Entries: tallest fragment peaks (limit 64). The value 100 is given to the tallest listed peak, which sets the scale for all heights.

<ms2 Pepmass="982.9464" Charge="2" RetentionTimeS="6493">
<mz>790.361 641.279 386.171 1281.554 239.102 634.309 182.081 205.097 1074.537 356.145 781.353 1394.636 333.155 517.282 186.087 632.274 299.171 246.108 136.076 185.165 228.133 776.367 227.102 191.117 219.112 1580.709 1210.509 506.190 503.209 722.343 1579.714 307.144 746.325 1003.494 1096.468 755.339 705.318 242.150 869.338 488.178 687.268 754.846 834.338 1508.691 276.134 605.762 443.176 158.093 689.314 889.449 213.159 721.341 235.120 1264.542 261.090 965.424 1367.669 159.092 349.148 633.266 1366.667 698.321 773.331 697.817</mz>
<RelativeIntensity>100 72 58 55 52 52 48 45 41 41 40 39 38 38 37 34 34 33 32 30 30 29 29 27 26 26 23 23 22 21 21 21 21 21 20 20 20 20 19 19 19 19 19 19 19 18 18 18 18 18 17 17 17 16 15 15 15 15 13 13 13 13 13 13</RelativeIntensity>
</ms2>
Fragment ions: 790.361 is b15++, 641.279 is b12++, 386.171 is y3, 1281.554 is b12, 239.102 is y2, 182.081 is y1, 205.097 is internal FG, 781.353 is b15-H2O++, 1394.636 is b13, 333.155 is internal NAF, 186.087 is internal NA, 632.274 is b12-H2O++, 299.171 is internal NAL, 246.108 is b3, 136.076 is immonium Y, 228.133 is internal LN, 227.102 is internal EP, 191.117 is internal AF-CO, 219.112 is internal AF, 1580.709 is b15 isotope, 1210.509 is b11, 506.190 is b5, 1579.714 is b15, 746.325 is b14-NH3++, 1096.468 is b10, 869.338 is b8, 488.178 is b5-H2O, 754.846 is b14++, 1508.691 is b14, 276.134 is internal AFG, 605.762 is b11++, 158.093 is internal NA-CO, 689.314 is b13-NH3++, 721.341 is y13-H2O++, 235.120 is internal PH, 261.090 is internal ME, 698.321 is b13++ isotope, 697.817 is b13++
Ranking:
#1 SGTMEPHELNNALNAFGY (99%)
Mods: none; Chemical formula: C85H125N23O29S; Calculated monoisotopic mass: 1963.8734 Da; Mass error: +2.5 ppm; Bonds covered: 11 of 17; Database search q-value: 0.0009; Protein match: EF-hand domain-containing protein (NEMVEDRAFT_v1g81972, A7RI54); Protein positions: 86-103; Protein's organism: Nematostella vectensis; Precursor neutral mass: 1963.878 Da; Termini: one end was not made by the enzyme; Order not shown by the fragments: S1-T3, M4-E5, P6-E8, L9-N10

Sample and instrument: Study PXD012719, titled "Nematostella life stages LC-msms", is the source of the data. Sample organism: Nematostella vectensis. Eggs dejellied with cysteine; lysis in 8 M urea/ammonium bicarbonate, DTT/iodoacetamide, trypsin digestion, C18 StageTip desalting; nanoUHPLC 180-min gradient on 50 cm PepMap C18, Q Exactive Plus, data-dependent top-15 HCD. The proteins had been digested by trypsin. The peptide ions were fragmented by HCD.